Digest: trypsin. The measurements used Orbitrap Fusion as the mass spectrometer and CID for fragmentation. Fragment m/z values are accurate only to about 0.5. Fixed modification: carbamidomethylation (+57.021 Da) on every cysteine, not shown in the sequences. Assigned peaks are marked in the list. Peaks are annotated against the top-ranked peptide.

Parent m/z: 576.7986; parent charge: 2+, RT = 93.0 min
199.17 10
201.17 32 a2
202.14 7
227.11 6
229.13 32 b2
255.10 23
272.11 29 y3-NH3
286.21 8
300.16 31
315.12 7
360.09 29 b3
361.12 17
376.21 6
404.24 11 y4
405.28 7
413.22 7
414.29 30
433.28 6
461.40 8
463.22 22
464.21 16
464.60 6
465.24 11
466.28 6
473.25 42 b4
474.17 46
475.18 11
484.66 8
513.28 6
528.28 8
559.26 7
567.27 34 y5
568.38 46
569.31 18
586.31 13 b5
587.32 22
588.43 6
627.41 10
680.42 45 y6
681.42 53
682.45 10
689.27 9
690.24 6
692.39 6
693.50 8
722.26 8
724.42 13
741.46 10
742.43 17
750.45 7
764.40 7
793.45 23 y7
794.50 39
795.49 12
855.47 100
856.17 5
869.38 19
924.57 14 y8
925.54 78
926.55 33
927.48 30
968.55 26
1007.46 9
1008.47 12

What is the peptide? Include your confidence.
DIMILYDAAK [firm]

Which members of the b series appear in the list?
b2, b3, b4 and b5.

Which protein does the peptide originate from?
Uncharacterized protein (AB1Y20_008381, A0AB34IT27), residues 134 to 143.